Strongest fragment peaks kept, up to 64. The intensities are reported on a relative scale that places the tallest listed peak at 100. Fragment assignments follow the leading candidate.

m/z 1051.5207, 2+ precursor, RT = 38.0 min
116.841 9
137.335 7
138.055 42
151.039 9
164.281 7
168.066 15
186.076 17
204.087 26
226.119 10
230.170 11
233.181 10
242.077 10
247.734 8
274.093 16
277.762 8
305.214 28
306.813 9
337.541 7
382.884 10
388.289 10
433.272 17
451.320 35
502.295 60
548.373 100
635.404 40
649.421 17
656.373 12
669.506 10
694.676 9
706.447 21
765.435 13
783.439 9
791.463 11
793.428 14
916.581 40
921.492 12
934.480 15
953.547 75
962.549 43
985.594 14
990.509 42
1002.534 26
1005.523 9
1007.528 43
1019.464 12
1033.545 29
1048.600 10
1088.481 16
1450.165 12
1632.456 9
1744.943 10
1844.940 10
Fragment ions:
305.214: whole tag
433.272: b1
451.320: y1
502.295: b2-H3PO4
548.373: y2
635.404: y3
656.373: b4-H3PO4
706.447: y4
793.428: b5-H3PO4
916.581: y6
921.492: b6-H3PO4
985.594: y7-H3PO4
1002.534: p-H3PO4++
1019.464: b6
1088.481: b7-H3PO4
Proposed sequence: (tmtpro)-QS(ph)PGHQS(ph)PLASPK(tmtpro)
Match probability: 0.99
Also possible: none
Modifications: a TMTpro tag on the N-terminus, phosphorylation on S2, phosphorylation on S7 and a TMTpro tag on K13
Calculated monoisotopic mass: 2101.0256 Da
Error: +0.6 ppm
Explained intensity: 42%
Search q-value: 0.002
Source protein: Zinc finger protein 687 (ZNF687, Q8N1G0)
Organism: Homo sapiens
Precursor neutral mass: 2101.027 Da
Order not shown by the fragments: S2-Q6, P8-L9

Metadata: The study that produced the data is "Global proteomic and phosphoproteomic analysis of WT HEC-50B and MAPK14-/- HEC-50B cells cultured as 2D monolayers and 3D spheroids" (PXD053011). Taxon: Homo sapiens. Sample conditions: strain: HEC-50B; material: cells; time: 12 days culture; extract: phosphopeptides (Fe-NTA enrichment); mixed conditions: wild type and MAPK14 knockout, 2D monolayer and 3D spheroid; fraction: 4. The digest was prepared with trypsin. Data were collected with HCD fragmentation on Orbitrap Exploris 480.